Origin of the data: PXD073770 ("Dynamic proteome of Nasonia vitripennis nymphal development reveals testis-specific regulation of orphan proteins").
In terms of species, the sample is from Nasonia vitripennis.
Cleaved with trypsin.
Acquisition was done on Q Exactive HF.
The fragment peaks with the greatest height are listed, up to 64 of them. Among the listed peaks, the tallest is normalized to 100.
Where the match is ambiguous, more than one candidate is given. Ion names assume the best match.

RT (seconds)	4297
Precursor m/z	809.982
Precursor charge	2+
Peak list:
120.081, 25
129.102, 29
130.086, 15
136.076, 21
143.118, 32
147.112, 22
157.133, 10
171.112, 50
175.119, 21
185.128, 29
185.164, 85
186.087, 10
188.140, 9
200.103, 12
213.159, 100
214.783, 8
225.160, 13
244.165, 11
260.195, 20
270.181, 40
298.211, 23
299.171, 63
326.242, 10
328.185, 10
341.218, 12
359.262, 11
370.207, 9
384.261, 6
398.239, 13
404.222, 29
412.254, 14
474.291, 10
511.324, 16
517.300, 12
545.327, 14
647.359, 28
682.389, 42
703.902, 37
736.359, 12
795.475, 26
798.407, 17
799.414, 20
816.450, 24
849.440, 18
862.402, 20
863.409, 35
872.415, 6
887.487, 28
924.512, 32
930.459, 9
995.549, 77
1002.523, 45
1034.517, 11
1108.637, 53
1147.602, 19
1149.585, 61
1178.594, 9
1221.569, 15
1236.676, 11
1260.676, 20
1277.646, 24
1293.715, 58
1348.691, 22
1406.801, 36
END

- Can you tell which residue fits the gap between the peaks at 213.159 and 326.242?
  The residue matching the gap of 113.083 is leucine or isoleucine (L/I), residue mass 113.084.

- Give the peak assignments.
  147.112 -> y1 +K, 260.195 -> y2 +L, 359.262 -> y3 +V, 474.291 -> y4 +D, 545.327 -> y5 +A, 682.389 -> y6 +H, 795.475 -> y7 +I, 398.239 -> y7++, 924.512 -> y8 +E, 995.549 -> y9 +A, 1108.637 -> y10 +L, 1236.676 -> y11 +Q, 1293.715 -> y12 +G, 647.359 -> y12++, 1406.801 -> y13 +I, 703.902 -> y13++, 213.159 -> b2 +IV, 326.242 -> b3 +I, 511.324 -> b5 +GQ, 1260.676 -> b12, 129.102 -> y1-H2O, 130.086 -> y1-NH3, 185.164 -> a2, 157.133 -> int. LA-CO, 185.128 -> int. LA, 186.087 -> int. GQ, 299.171 -> int. IGQ, 328.185 -> int. DVL, 370.207 -> int. GQLA, 412.254 -> int. IGQL

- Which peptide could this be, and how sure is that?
  IVIGQLAEIHADVLK [confident]
Probably mixed in: AVVAQFDAGELITQR, charge 2, m/z 809.43; its peaks: 171.112 -> b2, 175.119 -> y1, 270.181 -> b3, 341.218 -> b4, 404.222 -> y3, 816.450 -> y7, 887.487 -> y8, 1002.523 -> y9, 1149.585 -> y10, 1277.646 -> y11